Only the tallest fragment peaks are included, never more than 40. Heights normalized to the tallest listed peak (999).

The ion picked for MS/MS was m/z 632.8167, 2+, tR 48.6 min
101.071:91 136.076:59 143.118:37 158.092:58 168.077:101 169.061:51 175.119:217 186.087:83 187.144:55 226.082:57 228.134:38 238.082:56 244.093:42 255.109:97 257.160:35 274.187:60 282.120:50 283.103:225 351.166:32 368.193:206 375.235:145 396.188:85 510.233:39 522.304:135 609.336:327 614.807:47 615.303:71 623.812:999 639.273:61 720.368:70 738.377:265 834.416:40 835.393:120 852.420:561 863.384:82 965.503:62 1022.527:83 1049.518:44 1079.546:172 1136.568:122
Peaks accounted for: 175.119 -> y(1), 274.187 -> y(2), 375.235 -> y(3), 522.304 -> y(4), 609.336 -> y(5), 738.377 -> y(6), 852.420 -> y(7), 965.503 -> y(8), 1022.527 -> y(9), 1079.546 -> y(10), 1136.568 -> y(11), 186.087 -> b(2), 257.160 -> y(2)-17, 720.368 -> y(6)-18, 834.416 -> y(7)-18, 835.393 -> y(7)-17, 168.077 -> b(2)-18, 169.061 -> b(2)-17, 226.082 -> b(3)-17, 282.120 -> b(4)-18, 283.103 -> b(4)-17, 396.188 -> b(5)-17, 510.233 -> b(6)-17, 639.273 -> b(7)-17, 101.071 -> a(1), 158.092 -> a(2), 623.812 -> parent-18^2, 228.134 -> int LN, 244.093 -> int NE
Shortlist:
1. QGGGLNESFTVR [0.99]
PTMs: none
Elemental formula: C53H85N17O19
Calculated monoisotopic mass: 1263.6208 Da
Backbone bonds with an ion: 11 of 11
Precursor neutral mass: 1263.619 Da
Residues the ladder does not order: none

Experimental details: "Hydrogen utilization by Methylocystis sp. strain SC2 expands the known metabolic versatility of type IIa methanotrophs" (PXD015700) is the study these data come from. Sample: Methylocystis hydrogenophila. Recorded for this sample: strain: SC2; material: cells. Digestion of the proteins employed trypsin. Measurements were performed with Q Exactive as the instrument.